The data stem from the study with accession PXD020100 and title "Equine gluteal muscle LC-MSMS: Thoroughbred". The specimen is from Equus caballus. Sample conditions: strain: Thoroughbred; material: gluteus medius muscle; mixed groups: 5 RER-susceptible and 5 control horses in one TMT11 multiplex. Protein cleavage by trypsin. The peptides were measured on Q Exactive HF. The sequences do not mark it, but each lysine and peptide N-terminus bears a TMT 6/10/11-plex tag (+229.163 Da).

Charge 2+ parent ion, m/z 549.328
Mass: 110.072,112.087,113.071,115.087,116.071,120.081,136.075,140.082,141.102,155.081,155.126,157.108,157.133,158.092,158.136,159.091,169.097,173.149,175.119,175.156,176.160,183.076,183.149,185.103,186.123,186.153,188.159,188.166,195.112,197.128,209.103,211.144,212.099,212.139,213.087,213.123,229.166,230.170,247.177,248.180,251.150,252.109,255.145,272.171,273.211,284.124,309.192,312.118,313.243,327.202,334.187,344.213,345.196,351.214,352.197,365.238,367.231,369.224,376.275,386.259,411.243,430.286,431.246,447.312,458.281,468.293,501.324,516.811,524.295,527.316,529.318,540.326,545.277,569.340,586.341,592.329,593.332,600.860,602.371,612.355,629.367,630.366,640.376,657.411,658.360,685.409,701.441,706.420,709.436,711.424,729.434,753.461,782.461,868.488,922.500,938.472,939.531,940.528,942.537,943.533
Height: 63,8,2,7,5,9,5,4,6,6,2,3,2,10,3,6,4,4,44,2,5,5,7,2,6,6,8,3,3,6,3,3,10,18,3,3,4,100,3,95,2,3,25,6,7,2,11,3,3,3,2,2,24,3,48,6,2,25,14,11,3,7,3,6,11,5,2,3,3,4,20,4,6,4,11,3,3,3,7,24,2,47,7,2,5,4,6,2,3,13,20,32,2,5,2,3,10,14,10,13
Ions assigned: 175.12 [y1 +R] | 272.17 [y2 +P] | 369.22 [y3 +P] | 468.29 [y4 +V] | 569.34 [y5 +T] | 640.38 [y6 +A] | 753.46 [y7 +L] | 345.20 [b1 +D] | 458.28 [b2 +L] | 529.32 [b3 +A] | 630.37 [b4 +T] | 729.43 [b5 +V] | 157.11 [y1-H2O] | 158.09 [y1-NH3] | 255.15 [y2-NH3] | 351.21 [y3-H2O] | 352.20 [y3-NH3] | 612.36 [b4-H2O] | 711.42 [b5-H2O] | 430.29 [a2] | 501.32 [a3] | 602.37 [a4] | 701.44 [a5] | 540.33 [precursor-H2O^2+] | 112.09 [imm R-NH3] | 230.17 [whole tag]
Match: DLATVPPR (prob. 99%)
Intensity explained: 49% | Bond coverage: 7 of 7 | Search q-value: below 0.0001 | Source protein: Biliverdin reductase B (BLVRB, F7D2D9) | Position in protein: 133-140 | Organism: Equus caballus | Precursor neutral mass: 1096.641 Da | Order taken from the database: none